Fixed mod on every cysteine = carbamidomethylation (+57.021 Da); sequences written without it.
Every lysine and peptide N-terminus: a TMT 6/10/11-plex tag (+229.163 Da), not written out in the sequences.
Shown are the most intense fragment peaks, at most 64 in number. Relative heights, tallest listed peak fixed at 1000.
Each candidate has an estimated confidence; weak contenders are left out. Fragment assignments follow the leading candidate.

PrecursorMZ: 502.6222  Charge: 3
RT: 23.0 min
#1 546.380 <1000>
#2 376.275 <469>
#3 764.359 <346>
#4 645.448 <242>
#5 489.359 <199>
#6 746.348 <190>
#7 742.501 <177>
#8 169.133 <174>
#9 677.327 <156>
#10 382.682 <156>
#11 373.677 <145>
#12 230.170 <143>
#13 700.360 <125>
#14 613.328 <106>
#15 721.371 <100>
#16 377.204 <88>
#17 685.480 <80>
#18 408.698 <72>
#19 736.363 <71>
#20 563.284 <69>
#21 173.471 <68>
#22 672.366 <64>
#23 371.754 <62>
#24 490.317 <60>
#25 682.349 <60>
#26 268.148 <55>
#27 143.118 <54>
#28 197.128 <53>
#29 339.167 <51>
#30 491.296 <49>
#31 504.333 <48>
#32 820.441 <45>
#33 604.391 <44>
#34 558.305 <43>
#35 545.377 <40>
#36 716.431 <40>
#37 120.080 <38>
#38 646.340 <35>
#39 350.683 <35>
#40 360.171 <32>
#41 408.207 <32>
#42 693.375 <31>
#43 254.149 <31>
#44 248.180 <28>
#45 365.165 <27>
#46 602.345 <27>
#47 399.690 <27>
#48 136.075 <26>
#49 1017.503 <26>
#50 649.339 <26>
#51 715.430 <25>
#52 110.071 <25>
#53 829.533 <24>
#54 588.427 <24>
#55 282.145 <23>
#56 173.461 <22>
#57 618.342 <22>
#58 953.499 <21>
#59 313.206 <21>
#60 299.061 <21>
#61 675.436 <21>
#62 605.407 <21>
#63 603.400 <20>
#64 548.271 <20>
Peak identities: 376.275 (y1 +K) | 489.359 (y2 +L) | 546.380 (y3 +G) | 645.448 (y4 +V) | 742.501 (y5 +P) | 371.754 (y5^2+) | 829.533 (y6 +S) | 377.204 (b1 +M[Oxidation]) | 563.284 (b2 +W) | 677.327 (b3 +N) | 764.359 (b4 +S) | 1017.503 (b7 +PVG) | 613.328 (b3-64) | 700.360 (b4-64) | 746.348 (b4-18) | 953.499 (b7-64) | 736.363 (a4) | 169.133 (internal PV-28) | 197.128 (internal PV) | 254.149 (internal PVG) | 230.170 (intact tag)
Proposed peptides: {"M[Oxidation]WNSPVGLK": "very high"}
Modifications: oxidation on M1
Error: -2.0 ppm
Cleavages seen: 8 of 8
From protein: Mitochondrial pyruvate carrier (CTHT_0014330, G0S1P4)
Neutral mass: 1504.845 Da
Order taken from the database: none

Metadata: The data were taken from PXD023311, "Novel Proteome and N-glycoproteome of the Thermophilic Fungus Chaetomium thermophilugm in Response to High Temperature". Biological source: Thermochaetoides thermophila. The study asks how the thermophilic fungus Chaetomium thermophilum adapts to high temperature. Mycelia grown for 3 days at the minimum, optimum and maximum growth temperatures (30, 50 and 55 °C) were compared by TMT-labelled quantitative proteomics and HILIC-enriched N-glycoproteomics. The sample: strain: CGMCC 3.17990; material: mycelium; medium: CCM medium; time: 3 days growth; temperature: 30, 50 and 55 °C mixed in one TMT set; fraction: 5. Protease: trypsin. Instrument = Q Exactive Plus; fragmentation = HCD.